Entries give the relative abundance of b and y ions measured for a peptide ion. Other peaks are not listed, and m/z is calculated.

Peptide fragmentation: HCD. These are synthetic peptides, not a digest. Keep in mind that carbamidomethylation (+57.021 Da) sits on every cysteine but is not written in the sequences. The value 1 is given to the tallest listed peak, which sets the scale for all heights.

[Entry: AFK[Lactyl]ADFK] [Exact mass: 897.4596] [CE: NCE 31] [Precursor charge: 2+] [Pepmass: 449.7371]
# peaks
147.113[0.351] [y1] 219.113[0.184] [b2] 294.181[0.735] [y2] 340.684[0.029] [y5^2]
409.208[0.162] [y3] 414.219[0.211] [y6^2] 419.229[0.280] [b3] 480.245[0.430] [y4]
490.266[0.014] [b4] 605.293[0.011] [b5] 680.361[1.000] [y5] 827.430[0.163] [y6]
//

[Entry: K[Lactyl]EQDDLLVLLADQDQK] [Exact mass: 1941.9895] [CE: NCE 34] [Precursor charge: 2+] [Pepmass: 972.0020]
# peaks
147.113[0.336] [y1] 275.171[0.370] [y2] 330.166[0.844] [b2] 390.198[0.255] [y3]
458.225[0.225] [b3] 518.257[0.343] [y4] 573.251[0.139] [b4] 633.284[0.288] [y5]
688.278[0.262] [b5] 704.321[0.700] [y6] 801.362[0.197] [b6] 817.405[0.583] [y7]
914.447[0.284] [b7] 930.489[0.707] [y8] 1029.557[0.482] [y9] 1142.642[0.265] [y10]
1239.683[1.000] [b10]
//

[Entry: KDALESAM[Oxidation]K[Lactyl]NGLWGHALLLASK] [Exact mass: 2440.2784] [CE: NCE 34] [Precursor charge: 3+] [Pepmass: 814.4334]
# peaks
147.113[0.130] [y1] 244.129[0.601] [b2] 315.166[1.000] [b3] 418.266[0.253] [y4]
531.350[0.144] [y5] 644.434[0.112] [y6] 715.471[0.120] [y7] 1099.586[0.049] [y20^2]
//